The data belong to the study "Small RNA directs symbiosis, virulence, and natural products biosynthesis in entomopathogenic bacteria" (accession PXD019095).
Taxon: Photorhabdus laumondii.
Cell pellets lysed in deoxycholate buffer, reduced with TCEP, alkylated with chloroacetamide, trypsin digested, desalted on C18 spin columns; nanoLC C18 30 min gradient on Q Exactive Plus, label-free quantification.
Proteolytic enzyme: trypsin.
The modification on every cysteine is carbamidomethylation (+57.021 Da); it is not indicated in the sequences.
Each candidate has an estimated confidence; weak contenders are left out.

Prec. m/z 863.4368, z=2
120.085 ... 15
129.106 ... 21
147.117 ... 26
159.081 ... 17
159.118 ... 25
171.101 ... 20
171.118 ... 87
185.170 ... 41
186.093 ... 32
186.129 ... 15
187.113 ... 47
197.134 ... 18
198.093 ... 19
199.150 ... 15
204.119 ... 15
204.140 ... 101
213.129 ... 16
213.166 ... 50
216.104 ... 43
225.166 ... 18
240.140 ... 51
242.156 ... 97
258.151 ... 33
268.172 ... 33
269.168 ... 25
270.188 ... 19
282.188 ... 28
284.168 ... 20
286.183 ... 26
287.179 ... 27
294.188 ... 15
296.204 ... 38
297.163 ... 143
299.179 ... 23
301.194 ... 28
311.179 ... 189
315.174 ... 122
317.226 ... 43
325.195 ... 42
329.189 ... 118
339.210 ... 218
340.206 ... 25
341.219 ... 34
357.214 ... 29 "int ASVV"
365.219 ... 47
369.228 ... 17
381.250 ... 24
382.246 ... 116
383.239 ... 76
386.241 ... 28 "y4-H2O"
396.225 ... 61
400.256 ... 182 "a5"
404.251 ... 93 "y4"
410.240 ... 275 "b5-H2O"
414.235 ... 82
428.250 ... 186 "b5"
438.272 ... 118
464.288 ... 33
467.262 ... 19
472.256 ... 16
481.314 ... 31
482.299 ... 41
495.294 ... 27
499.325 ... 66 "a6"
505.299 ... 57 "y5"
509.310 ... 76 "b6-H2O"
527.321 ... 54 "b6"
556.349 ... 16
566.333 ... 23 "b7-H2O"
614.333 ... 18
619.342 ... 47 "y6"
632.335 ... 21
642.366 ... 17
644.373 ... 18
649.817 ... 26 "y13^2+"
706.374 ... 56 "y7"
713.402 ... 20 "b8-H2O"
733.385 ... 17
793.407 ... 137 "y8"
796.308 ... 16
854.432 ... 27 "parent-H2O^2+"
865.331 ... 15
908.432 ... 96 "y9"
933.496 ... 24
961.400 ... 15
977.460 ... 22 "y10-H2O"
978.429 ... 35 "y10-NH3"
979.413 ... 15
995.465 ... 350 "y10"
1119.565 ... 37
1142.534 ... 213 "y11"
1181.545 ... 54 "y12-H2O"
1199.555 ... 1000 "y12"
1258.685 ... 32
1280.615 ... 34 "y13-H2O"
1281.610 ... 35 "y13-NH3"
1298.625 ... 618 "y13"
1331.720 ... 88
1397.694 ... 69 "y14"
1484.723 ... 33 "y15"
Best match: LGASVVGFSDSSNTSLGK - 99%
PTMs: none
Monoisotopic mass: 1724.8581 Da
Intensity explained: 56%
Bonds covered: 12 of 17
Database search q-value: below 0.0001
Taxon: Photorhabdus laumondii
Measured neutral mass: 1724.859 Da